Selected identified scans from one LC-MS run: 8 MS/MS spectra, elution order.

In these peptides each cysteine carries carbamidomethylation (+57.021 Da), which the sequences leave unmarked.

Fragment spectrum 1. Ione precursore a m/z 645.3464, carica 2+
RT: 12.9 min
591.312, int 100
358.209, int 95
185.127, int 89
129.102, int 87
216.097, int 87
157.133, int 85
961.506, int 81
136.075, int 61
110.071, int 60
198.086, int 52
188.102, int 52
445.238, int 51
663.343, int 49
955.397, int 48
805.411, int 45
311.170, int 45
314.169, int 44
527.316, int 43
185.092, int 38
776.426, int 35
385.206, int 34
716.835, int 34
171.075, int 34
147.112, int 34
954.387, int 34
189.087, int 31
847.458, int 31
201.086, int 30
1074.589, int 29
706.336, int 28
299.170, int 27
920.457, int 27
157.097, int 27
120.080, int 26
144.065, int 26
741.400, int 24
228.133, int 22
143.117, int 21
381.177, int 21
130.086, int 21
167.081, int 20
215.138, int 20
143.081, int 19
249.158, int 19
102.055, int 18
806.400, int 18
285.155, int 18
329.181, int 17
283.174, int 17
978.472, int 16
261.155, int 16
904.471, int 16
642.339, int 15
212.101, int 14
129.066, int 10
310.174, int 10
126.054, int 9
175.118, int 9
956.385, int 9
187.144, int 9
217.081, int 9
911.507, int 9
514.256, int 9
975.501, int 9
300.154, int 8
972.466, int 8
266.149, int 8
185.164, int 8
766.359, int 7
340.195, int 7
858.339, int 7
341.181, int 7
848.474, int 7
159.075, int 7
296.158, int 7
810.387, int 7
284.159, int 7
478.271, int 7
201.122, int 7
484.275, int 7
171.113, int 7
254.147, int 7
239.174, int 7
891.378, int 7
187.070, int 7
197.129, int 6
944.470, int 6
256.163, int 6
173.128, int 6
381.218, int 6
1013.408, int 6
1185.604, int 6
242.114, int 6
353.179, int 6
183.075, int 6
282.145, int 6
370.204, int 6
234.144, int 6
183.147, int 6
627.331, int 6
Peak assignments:
147.112,y1
261.155,y2
358.209,y3
445.238,y4
663.343,y6
776.426,y7
847.458,y8
961.506,y9
1074.589,y10
216.097,b2
329.181,b3
514.256,b5
129.102,y1-H2O
130.086,y1-NH3
340.195,y3-H2O
341.181,y3-NH3
944.470,y9-NH3
198.086,b2-H2O
311.170,b3-H2O
188.102,a2
256.163,internal-ALA
299.170,internal-INA
370.204,internal-NALA
120.080,imm(F)
Shortlist: {"NTINALAFSPNK": "confident, 99%"}
Bond coverage: 9 of 11; Measured neutral mass: 1288.678 Da; Residues the ladder does not order: N1-T2, A7-F8
Apparently also in the isolation window: ALEAVVNPIM(+15.99)SK, 2+, precursor 644.35. Ions: b2 185.127, y2 234.144, b3 314.169, y3 381.177, b4 385.206, b5 484.275, y5 591.312

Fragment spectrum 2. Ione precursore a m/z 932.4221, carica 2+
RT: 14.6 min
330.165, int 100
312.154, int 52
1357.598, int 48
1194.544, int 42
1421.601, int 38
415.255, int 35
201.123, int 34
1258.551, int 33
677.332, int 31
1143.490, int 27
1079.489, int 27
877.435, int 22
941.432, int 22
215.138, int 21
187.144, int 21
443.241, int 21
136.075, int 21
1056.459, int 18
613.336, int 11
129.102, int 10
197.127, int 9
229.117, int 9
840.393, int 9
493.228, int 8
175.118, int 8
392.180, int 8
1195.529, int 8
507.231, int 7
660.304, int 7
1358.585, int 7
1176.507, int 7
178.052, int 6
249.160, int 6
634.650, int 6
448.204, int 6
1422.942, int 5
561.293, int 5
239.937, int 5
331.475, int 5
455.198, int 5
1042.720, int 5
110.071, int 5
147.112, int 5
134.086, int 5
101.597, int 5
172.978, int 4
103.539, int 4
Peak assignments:
175.118,y1
507.231,y4
677.332,y6
840.393,y7
941.432,y8
1056.459,y9
1143.490,y10
1258.551,y11
1421.601,y12
215.138,b2
330.165,b3
443.241,b4
1357.598,b12
613.336,y6-CH4SO
660.304,y6-NH3
197.127,b2-H2O
312.154,b3-H2O
187.144,a2
201.123,internal-DI-CO
229.117,internal-DI
392.180,internal-DIY
136.075,imm(Y)
Shortlist: {"LTDIYDSDTYGLNAM(+15.99)R": "confident, 99%"}
Bond coverage: 11 of 15; Measured neutral mass: 1862.830 Da; Residues the ladder does not order: L1-T2, G11-L12, N13-M15

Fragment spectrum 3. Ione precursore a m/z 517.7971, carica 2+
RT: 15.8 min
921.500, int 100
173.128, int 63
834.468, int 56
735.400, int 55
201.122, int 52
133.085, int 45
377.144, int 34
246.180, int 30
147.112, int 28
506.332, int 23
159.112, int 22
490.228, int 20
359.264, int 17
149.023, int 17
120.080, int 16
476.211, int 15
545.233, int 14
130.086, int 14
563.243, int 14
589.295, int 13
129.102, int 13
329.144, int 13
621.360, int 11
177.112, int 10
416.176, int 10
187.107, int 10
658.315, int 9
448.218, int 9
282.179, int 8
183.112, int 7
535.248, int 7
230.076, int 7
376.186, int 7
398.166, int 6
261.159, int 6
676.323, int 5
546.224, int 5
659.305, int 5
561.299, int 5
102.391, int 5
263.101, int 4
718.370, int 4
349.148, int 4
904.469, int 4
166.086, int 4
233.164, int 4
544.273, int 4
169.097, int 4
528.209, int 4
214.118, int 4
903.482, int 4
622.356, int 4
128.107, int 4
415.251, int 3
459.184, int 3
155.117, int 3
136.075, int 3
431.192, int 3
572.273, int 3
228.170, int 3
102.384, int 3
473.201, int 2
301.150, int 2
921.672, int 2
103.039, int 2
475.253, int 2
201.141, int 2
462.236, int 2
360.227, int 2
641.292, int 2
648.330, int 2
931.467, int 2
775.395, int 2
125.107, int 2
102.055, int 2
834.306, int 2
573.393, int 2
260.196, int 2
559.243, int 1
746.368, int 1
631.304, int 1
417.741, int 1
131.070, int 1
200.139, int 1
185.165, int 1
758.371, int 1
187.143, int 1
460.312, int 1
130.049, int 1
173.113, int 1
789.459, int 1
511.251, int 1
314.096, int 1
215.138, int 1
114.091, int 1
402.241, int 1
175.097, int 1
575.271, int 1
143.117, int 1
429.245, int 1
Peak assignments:
147.112,y1
246.180,y2
359.264,y3
506.332,y4
621.360,y5
735.400,y6
834.468,y7
417.741,y7++
921.500,y8
201.122,b2
676.323,b6
129.102,y1-H2O
130.086,y1-NH3
228.170,y2-H2O
718.370,y6-NH3
903.482,y8-H2O
904.469,y8-NH3
183.112,b2-H2O
282.179,b3-H2O
511.251,b5-H2O
658.315,b6-H2O
659.305,b6-NH3
173.128,a2
648.330,a6
159.112,internal-SV-CO
169.097,internal-SV-H2O
187.107,internal-SV
214.118,internal-VN
230.076,internal-ND
233.164,internal-FI-CO
261.159,internal-FI
263.101,internal-DF
301.150,internal-SVN
329.144,internal-VND
360.227,internal-FIV
376.186,internal-DFI
377.144,internal-NDF
416.176,internal-SVND
475.253,internal-DFIV
476.211,internal-VNDF
490.228,internal-NDFI
120.080,imm(F)
Shortlist: {"ISVNDFIVK": "confident, 99%"}
Bond coverage: 8 of 8; Measured neutral mass: 1033.580 Da; Residues the ladder does not order: none

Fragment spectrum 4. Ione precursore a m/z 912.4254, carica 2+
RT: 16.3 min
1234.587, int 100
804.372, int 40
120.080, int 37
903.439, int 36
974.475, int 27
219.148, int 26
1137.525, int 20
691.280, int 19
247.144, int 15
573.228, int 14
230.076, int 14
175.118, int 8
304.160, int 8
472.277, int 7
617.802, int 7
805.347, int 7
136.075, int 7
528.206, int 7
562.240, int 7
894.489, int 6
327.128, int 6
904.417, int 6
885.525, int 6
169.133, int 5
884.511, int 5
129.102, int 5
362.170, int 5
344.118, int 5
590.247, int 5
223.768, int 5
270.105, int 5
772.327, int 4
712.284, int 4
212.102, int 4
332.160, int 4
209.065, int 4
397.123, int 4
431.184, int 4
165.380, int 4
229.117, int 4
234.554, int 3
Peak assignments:
175.118,y1
304.160,y2
562.240,y4
691.280,y5
804.372,y6
903.439,y7
974.475,y8
1137.525,y9
1234.587,y10
617.802,y10++
247.144,b2
362.170,b3
590.247,b5
573.228,b5-NH3
219.148,a2
212.102,internal-NP
230.076,internal-DN
332.160,internal-PYA
344.118,internal-DNN
120.080,imm(F)
136.075,imm(Y)
Shortlist: {"FVDNNPYAVLEEEER": "confident, 99%"}
Bond coverage: 11 of 14; Measured neutral mass: 1822.836 Da; Residues the ladder does not order: F1-V2

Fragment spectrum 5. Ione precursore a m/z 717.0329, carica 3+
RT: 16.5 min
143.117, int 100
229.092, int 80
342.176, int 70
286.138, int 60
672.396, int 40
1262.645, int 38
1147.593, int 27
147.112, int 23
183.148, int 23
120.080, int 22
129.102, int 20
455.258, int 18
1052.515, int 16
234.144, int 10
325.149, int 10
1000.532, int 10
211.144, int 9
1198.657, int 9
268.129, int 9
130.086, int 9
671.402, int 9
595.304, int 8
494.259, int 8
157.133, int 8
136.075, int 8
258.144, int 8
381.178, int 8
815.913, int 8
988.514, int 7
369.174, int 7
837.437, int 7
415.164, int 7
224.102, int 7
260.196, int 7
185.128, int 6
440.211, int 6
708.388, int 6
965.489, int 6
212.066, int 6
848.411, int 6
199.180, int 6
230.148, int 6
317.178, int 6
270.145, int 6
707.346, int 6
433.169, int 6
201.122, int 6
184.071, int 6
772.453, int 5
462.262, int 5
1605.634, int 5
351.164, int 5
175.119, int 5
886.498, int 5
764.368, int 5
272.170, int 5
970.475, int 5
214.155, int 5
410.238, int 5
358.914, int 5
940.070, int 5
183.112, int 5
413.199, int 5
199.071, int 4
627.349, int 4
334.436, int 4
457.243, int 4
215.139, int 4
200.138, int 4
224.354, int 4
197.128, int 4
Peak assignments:
147.112,y1
234.144,y2
381.178,y3
494.259,y4
595.304,y5
708.388,y6
965.489,y8
1052.515,y9
1262.645,y11
229.092,b2
342.176,b3
455.258,b4
129.102,y1-H2O
130.086,y1-NH3
317.178,y3-CH4SO
772.453,y7-CH4SO
1147.593,y10-H2O
1198.657,y11-CH4SO
212.066,b2-NH3
325.149,b3-NH3
268.129,internal-PST-H2O
286.138,internal-PST
433.169,internal-PSTM(+15.99)
Shortlist: {"NNIIPSTM(+15.99)PLSEQITLM(+15.99)SK": "confident, 99%"}
Bond coverage: 12 of 18; Measured neutral mass: 2148.077 Da; Residues the ladder does not order: P5-M8, P9-L10, E12-Q13

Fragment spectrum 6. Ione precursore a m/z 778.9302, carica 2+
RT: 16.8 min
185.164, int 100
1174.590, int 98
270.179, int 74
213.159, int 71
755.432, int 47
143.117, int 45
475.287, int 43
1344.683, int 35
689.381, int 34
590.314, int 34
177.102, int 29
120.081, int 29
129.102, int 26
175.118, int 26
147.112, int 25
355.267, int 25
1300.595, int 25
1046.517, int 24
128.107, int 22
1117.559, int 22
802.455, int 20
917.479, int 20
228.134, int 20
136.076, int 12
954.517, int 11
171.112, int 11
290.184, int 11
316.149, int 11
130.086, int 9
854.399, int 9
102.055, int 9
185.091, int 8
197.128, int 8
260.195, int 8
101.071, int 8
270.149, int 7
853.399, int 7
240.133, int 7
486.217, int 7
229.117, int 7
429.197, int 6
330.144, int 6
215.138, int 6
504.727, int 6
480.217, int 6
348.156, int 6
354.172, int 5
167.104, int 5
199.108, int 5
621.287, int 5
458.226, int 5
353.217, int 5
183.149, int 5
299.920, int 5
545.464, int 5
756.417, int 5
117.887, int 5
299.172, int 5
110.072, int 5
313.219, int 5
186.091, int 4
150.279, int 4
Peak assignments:
147.112,y1
260.195,y2
475.287,y4
590.314,y5
689.381,y6
802.455,y7
917.479,y8
1046.517,y9
1117.559,y10
1174.590,y11
1344.683,y13
213.159,b2
270.179,b3
129.102,y1-H2O
130.086,y1-NH3
185.164,a2
143.117,internal-GI-CO
171.112,internal-GI
228.134,internal-GIG
229.117,internal-DI
299.172,internal-GIGA
429.197,internal-AEDI
101.071,imm(Q)
102.055,imm(E)
Shortlist: {"LVGIGAEDIVDSQLK": "confident, 99%"}
Bond coverage: 12 of 14; Measured neutral mass: 1555.846 Da; Residues the ladder does not order: L1-V2, S12-Q13

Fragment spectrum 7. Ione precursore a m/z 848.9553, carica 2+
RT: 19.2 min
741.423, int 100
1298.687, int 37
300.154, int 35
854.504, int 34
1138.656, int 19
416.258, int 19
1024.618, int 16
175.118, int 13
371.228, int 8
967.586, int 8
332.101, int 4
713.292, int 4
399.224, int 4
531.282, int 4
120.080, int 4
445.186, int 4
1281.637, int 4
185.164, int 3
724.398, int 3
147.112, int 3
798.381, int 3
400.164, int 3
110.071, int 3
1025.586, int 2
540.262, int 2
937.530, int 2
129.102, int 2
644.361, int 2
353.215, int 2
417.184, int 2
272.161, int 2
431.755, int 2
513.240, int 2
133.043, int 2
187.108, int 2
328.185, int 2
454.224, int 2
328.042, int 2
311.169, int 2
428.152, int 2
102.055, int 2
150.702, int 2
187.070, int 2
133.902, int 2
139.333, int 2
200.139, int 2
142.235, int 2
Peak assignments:
175.118,y1
416.258,y3
531.282,y4
644.361,y5
741.423,y6
854.504,y7
967.586,y8
1024.618,y9
1138.656,y10
1298.687,y11
187.070,b2
300.154,b3
399.224,b4
1281.637,b12
724.398,y6-NH3
713.292,b7-NH3
272.161,a3
371.228,a4
328.185,internal-DLV
332.101,internal-CNG
445.186,internal-CNGL
454.224,internal-PIDQ
133.043,imm(C(cam))
Shortlist: {"ADLVCNGLLPIDQLR": "confident, 99%"}
Bond coverage: 12 of 14; Measured neutral mass: 1695.896 Da; Residues the ladder does not order: A1-D2, Q13-L14

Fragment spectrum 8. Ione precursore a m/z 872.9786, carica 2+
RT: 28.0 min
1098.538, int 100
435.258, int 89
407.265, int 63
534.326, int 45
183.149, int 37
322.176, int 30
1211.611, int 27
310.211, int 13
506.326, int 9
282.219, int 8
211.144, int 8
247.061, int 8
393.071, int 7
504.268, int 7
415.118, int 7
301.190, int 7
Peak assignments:
1098.538,y10
1211.611,y11
322.176,b3
435.258,b4
534.326,b5
407.265,a4
183.149,internal-LP-CO
211.144,internal-LP
310.211,internal-PIV
Shortlist: {"(-17.03)-QLPIVIPAYSIFDASK": "probable, 90%"}
Bond coverage: 4 of 15; Measured neutral mass: 1743.943 Da; Residues the ladder does not order: Q1-P3, P7-K16

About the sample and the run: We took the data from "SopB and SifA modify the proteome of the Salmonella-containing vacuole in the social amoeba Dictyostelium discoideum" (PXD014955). Species listed for the study: Dictyostelium discoideum and Salmonella enterica subsp. enterica serovar Typhimurium str. 14028S. Recorded for this sample: fraction: gel slice 4. Peptides were produced with trypsin as the protease. The spectra come from Q Exactive, and fragmentation was by HCD.